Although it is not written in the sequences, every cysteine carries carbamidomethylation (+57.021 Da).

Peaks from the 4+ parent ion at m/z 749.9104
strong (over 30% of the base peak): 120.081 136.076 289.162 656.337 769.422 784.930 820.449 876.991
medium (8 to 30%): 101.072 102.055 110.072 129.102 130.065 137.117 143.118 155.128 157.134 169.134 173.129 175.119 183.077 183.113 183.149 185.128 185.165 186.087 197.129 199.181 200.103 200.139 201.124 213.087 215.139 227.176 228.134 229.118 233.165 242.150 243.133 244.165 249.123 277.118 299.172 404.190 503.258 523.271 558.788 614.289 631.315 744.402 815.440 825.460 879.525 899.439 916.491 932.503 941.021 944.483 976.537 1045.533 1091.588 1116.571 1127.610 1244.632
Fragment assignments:
120.081,immonium F
820.449,y16²⁺
289.162,y3
656.337,b6
769.422,b7
784.930,y15²⁺
876.991,y17²⁺
631.315,y6
503.258,y5
916.491,b8
102.055,immonium E
941.021,y18²⁺
1045.533,b9
201.124,internal-DI-CO
277.118,internal-FE
213.087,internal-PD
185.128,internal-IA
404.190,y4
175.119,y1
101.072,immonium Q
200.103,internal-AQ
1244.632,b11
815.440,y8
243.133,internal-LE
215.139,internal-LE-CO
242.150,internal-QI
976.537,y19²⁺
523.271,b9²⁺
1116.571,b10
744.402,y7
157.134,internal-IA-CO
1091.588,b20²⁺
932.503,y18-NH3²⁺
229.118,internal-DI
614.289,y6-NH3
186.087,internal-GQ
228.134,internal-QV
200.139,internal-QV-CO
558.788,b10²⁺
944.483,y9
249.123,internal-FE-CO
299.172,internal-GQL
Candidates:
- SSRLPDIFEAQIAGLRGQLEALQVDGGR | 0.99
Mods: none
Elemental formula: C129H214N40O42
Error: +9.5 ppm
Matched intensity: 77%
Bond coverage: 16 of 27
From protein: Keratin, type II cytoskeletal 7 (KRT7, P08729)
Neutral mass: 2995.612 Da
Order not fixed by the main ion series: S1-D6, G14-L19

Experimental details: The sample was prepared from Homo sapiens. Sample details: material: breast tumour tissue (FFPE) spiked with super-SILAC mix. enzyme=trypsin. Method used for fragmentation: HCD.